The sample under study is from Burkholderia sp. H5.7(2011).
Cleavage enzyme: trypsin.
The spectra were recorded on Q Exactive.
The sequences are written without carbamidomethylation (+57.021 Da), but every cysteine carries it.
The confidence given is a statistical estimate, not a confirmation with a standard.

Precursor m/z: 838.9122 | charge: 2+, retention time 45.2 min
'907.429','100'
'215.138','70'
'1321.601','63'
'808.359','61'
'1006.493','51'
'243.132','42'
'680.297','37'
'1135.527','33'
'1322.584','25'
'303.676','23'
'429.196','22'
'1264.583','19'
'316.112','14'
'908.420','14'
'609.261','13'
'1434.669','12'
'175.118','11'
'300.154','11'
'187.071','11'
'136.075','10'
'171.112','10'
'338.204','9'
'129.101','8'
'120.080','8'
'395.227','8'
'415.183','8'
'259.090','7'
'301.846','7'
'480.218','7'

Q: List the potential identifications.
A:
1) EILGEEVVQAEM(+15.99)SAR 0.99

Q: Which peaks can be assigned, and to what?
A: 907.429 -> y8 | 215.138 -> a2 | 1321.601 -> y12 | 808.359 -> y7 | 1006.493 -> y9 | 243.132 -> b2 | 680.297 -> y6 | 1135.527 -> y10 | 429.196 -> int LGEE | 1264.583 -> y11 | 316.112 -> int GEE | 609.261 -> y5 | 1434.669 -> y13 | 175.118 -> y1 | 300.154 -> int LGE | 187.071 -> int GE | 171.112 -> int LG | 338.204 -> b3-H2O | 395.227 -> b4-H2O | 415.183 -> int GEEV | 259.090 -> int EE | 480.218 -> y4

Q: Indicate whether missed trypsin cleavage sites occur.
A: Zero missed sites.